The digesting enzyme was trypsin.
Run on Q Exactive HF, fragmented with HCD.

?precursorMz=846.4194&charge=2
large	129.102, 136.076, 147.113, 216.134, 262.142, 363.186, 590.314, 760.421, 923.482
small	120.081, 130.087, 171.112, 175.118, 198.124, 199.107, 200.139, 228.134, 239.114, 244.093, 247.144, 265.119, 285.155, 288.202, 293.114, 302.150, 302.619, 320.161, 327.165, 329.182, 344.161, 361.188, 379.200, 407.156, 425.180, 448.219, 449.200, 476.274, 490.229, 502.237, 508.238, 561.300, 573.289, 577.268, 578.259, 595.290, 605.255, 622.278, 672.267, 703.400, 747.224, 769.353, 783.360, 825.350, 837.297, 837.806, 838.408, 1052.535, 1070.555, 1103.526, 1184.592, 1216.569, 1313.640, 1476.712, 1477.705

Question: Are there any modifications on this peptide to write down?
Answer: No modifications to list.

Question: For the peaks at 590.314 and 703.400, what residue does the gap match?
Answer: Delta = 113.086; match: leucine or isoleucine (L/I) (residue mass 113.084).

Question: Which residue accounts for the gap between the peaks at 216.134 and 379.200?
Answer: A gap of 163.066 fits tyrosine (Y), residue mass 163.063.

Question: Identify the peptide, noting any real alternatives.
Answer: SKYENFYGINITDK - 0.99

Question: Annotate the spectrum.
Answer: 120.081 (Imm-F), 129.102 (y1-18), 130.087 (y1-17), 136.076 (Imm-Y), 147.113 (y1), 171.112 (internal GI), 198.124 (b2-18), 199.107 (b2-17), 200.139 (internal IN-28), 216.134 (b2), 228.134 (internal IN), 244.093 (internal EN), 262.142 (y2), 265.119 (internal YE-28), 285.155 (internal GIN), 293.114 (internal YE), 329.182 (internal NIT), 361.188 (b3-18), 363.186 (y3), 379.200 (b3), 407.156 (internal YEN), 425.180 (internal NFY), 448.219 (internal YGIN), 476.274 (y4), 490.229 (b4-18), 508.238 (b4), 573.289 (y5-17), 590.314 (y5), 605.255 (b5-17), 622.278 (b5), 703.400 (y6), 760.421 (y7), 769.353 (b6), 923.482 (y8), 1052.535 (y9-18), 1070.555 (y9), 1184.592 (y10), 1216.569 (b10), 1313.640 (y11), 1476.712 (y12), 1477.705 (y12 iso1)

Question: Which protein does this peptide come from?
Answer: Heat shock protein 101 (PF3D7_1116800, Q8IIJ8), residues 384 to 397.

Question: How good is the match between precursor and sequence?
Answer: The theoretical value, m/z 846.4174, yields a relative error of +2.4 ppm.

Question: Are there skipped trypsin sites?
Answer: 1: after K2.